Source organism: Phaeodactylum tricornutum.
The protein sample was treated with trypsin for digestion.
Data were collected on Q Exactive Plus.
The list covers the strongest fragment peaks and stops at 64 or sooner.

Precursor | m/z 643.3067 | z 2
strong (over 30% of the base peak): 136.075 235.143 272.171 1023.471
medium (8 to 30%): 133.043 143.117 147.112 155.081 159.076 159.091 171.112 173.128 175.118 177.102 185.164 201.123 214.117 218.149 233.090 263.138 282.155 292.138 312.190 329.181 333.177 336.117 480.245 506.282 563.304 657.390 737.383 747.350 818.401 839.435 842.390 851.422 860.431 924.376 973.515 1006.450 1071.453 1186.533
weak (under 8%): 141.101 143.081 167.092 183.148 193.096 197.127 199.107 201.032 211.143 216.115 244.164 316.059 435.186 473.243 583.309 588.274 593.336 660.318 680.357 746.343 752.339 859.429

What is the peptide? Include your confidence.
{"VYD[+57.0215]NGSLFDAK": "fairly high, 90%"}

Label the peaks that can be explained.
136.075 imm Y
235.143 a2
1023.471 y9
737.383 y7
851.422 y8
218.149 y2
263.138 b2
147.112 y1
201.123 y2-NH3
480.245 y4
333.177 y3
1186.533 y10
336.117 int. YD[+57.0215]
1006.450 y9-NH3
680.357 y6
435.186 b3